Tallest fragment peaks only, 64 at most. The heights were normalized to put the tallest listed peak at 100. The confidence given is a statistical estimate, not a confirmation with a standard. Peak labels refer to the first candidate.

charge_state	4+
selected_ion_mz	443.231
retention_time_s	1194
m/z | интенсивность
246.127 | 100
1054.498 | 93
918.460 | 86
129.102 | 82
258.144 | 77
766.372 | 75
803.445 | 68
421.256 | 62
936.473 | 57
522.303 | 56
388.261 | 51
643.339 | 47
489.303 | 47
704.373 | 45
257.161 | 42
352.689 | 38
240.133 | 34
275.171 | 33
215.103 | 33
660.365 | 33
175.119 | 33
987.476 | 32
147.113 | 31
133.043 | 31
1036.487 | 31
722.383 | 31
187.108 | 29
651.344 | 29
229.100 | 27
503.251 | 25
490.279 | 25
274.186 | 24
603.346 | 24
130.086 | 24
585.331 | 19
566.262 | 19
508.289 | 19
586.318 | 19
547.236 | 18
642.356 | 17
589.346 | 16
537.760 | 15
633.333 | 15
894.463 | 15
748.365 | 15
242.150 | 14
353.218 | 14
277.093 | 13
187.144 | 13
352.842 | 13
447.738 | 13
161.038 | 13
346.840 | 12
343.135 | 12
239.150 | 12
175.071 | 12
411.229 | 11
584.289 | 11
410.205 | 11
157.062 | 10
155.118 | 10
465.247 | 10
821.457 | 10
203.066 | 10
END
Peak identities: 147.113 y1 +K; 275.171 y2 +Q; 489.303 y4 +TL; 603.346 y5 +N; 660.365 y6 +G; 258.144 b2 +EK; 508.289 b4 +IH; 722.383 b6 +VD; 821.457 b7 +V; 411.229 b7++; 936.473 b8 +D; 584.289 b11++ +SSG; 748.365 b14++ +NTL; 129.102 y1-H2O; 130.086 y1-NH3; 257.161 y2-H2O; 585.331 y5-H2O; 586.318 y5-NH3; 642.356 y6-H2O; 643.339 y6-NH3; 240.133 b2-H2O; 353.218 b3-H2O; 490.279 b4-H2O; 589.346 b5-H2O; 704.373 b6-H2O; 352.689 b6-H2O++; 803.445 b7-H2O; 918.460 b8-H2O; 503.251 b9-H2O++; 157.062 internal-SS-H2O; 175.071 internal-SS; 187.108 internal-VD-CO; 203.066 internal-DS; 215.103 internal-VD; 242.150 internal-LQ; 465.247 internal-IHVD
Candidate: EKIHVDVDSSGNTLQK
Conf.: almost certain, 99%
Modified residues: none
Formula: C74H124N22O28
Cleavages seen: 10 of 15
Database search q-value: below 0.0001
Taxon: Sordaria macrospora
Measured neutral mass: 1768.895 Da
Order not shown by the fragments: E1-K2, I3-H4, V5-D6, T13-L14
Probable second peptide in the scan: C[Carbamidomethyl]IC[Carbamidomethyl]KDETFVR, 3+, precursor 443.21. Ions: 175.119 y1; 274.186 y2; 421.256 y3; 522.303 y4; 651.344 y5; 766.372 y6; 894.463 y7; 1054.498 y8

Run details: In terms of species, the sample is from Sordaria macrospora. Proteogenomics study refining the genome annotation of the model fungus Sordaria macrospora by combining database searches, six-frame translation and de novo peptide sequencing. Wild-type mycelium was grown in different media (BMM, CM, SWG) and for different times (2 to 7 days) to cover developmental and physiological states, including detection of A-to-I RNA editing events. The sample: strain: R19027 (wild type); genotype: wild type; genome: PRJNA391581; material: mycelium; time: 7 days; medium: BMM liquid medium; method: trypsin digestion, pH 8. Digestion was done with trypsin.